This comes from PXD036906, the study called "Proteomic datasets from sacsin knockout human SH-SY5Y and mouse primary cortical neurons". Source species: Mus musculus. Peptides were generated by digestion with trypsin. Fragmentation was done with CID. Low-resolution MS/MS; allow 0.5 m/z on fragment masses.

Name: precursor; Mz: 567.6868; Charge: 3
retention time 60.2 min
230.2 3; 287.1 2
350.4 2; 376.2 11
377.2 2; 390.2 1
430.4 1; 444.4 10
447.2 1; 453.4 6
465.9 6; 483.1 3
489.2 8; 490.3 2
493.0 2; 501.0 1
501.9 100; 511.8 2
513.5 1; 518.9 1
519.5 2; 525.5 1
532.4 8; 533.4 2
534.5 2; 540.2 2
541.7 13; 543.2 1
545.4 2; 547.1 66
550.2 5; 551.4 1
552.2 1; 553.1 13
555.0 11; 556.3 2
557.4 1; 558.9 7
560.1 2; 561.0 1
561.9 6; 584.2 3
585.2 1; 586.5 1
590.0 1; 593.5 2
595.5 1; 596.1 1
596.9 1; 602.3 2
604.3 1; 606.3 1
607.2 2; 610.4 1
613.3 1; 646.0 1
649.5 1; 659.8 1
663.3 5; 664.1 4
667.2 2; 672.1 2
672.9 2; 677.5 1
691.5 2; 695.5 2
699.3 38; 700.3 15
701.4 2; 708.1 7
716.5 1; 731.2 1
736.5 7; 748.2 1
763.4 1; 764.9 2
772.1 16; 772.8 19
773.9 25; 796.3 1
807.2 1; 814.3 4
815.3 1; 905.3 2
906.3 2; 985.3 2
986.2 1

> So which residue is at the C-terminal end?
K, that is, lysine.

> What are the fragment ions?
376.2 -> y1, 489.2 -> y2, 699.3 -> y4, 814.3 -> y5, 708.1 -> y10^2+, 483.1 -> b3, 584.2 -> b4, 444.4 -> b6^2+, 501.9 -> b7^2+, 663.3 -> b10^2+, 541.7 -> b8-17^2+ or b8-18^2+, 377.2 -> y1 iso1, 490.3 -> y2 iso1, 585.2 -> b4 iso1, 700.3 -> y4 iso1, 815.3 -> y5 iso1

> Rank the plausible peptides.
- [TMT6plex]-GPVTFRDPLLK[TMT6plex] | secure

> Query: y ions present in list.
y1, y2, y4, y5 and y10.

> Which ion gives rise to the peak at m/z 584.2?
The signal at m/z 584.2 corresponds to b4, namely the first 4 residues (GPVT), charge 1+.

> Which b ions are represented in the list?
b3, b4, b6, b7 and b10.